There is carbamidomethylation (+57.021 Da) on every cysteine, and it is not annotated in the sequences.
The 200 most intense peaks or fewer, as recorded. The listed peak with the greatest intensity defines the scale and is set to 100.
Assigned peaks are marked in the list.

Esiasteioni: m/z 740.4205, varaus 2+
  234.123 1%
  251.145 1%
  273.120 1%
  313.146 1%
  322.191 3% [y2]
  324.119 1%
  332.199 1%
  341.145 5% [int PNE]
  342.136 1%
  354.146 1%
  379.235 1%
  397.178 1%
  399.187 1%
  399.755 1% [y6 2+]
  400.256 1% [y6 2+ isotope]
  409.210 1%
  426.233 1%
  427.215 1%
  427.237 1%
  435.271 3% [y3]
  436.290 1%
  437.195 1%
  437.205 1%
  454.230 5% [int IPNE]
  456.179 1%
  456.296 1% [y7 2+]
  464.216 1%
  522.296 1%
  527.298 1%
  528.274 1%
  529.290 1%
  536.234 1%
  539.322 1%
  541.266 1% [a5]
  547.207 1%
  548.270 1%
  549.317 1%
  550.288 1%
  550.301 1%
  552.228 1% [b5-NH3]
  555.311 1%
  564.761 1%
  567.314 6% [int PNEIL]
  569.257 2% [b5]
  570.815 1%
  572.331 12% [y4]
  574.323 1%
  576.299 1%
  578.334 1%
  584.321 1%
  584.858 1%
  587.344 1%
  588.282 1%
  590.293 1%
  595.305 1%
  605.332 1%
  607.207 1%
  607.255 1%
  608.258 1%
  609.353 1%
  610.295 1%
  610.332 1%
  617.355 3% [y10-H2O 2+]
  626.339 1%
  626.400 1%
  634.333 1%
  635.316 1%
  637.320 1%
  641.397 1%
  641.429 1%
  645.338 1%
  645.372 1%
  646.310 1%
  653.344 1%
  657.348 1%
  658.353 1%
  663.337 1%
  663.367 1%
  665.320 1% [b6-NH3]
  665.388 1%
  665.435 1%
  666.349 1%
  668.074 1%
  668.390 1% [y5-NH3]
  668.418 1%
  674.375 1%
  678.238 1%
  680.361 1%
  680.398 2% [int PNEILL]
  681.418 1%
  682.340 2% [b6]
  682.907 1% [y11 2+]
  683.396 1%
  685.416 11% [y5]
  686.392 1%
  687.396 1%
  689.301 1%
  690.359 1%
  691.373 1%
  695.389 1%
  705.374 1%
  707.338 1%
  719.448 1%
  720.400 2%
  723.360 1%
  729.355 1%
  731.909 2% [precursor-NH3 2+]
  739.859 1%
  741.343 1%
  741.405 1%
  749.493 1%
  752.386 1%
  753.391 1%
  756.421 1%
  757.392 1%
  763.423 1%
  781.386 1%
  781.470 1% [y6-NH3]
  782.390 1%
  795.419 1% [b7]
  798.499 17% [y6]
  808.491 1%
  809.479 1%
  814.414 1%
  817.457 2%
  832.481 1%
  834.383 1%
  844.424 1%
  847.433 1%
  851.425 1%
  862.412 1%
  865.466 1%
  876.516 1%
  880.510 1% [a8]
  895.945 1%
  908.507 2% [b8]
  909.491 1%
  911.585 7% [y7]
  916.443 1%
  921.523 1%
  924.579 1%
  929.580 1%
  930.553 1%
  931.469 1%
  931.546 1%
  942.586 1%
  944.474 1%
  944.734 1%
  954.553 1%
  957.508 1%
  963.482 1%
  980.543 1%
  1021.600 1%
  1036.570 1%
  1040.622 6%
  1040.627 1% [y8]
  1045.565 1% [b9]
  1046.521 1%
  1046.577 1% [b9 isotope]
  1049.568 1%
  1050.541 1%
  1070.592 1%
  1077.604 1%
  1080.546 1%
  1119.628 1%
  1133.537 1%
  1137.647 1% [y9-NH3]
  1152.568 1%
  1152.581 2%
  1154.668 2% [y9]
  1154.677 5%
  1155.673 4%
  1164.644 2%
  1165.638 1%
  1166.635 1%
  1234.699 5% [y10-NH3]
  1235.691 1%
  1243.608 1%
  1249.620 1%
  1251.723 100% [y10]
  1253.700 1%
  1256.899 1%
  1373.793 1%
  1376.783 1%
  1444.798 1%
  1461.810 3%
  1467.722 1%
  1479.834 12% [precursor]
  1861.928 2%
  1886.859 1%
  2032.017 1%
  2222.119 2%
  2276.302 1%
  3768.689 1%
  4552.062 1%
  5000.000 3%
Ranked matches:
  DIPNEILLHIFR: firm
Explained intensity: 65%
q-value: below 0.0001
Stretches of unproven order: F11-R12

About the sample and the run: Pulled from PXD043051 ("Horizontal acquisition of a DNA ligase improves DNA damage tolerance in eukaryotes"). Organism: Adineta vaga. Conditions of this sample: material: whole animal soluble protein extract. Protease used: trypsin. MS instrument: timsTOF Pro.